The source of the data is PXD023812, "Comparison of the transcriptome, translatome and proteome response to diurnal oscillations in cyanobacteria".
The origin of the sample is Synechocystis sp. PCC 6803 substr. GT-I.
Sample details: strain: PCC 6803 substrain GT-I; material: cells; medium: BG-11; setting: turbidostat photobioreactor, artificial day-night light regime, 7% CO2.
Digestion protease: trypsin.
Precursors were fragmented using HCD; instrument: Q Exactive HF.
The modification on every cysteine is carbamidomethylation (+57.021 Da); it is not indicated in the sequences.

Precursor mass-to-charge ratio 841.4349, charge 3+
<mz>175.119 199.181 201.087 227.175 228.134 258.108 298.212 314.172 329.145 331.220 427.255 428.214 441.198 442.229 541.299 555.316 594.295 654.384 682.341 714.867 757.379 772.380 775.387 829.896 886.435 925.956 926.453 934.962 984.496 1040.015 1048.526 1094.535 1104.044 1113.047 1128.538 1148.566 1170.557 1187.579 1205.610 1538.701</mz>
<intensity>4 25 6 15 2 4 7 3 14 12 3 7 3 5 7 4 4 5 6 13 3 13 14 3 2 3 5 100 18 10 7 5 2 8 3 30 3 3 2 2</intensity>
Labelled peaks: 175.119 = y1, 199.181 = a2, 201.087 = int. AE, 227.175 = b2, 228.134 = int. QV, 258.108 = int. EQ, 298.212 = b3, 314.172 = int. IAE, 329.145 = int. AEQ, 331.220 = y2, 427.255 = b4, 428.214 = int. AEQV, 441.198 = int. PIDD, 442.229 = int. IAEQ, 555.316 = b5, 594.295 = y10++, 654.384 = b6, 682.341 = int. PIDDLQ, 714.867 = y12++, 757.379 = y6-H2O, 772.380 = y13++, 775.387 = y6, 829.896 = y14++, 886.435 = y15++, 925.956 = y16-H2O++, 926.453 = y16-NH3++, 934.962 = y16++, 984.496 = y17++, 1040.015 = y18-NH3++, 1048.526 = y18++, 1104.044 = y19-H2O++, 1113.047 = y19++, 1148.566 = y20++, 1170.557 = y10-NH3, 1187.579 = y10
Proposed peptide: IIAEQVPIDDLQPTVDMPTDRR, 0.99
Mods: none | Elemental formula: C108H180N30O37S | Cleavages seen: 13 of 21 | Organism: Synechocystis sp. | Residues whose order the peaks leave open: L11-Q12, P13-D16, M17-D20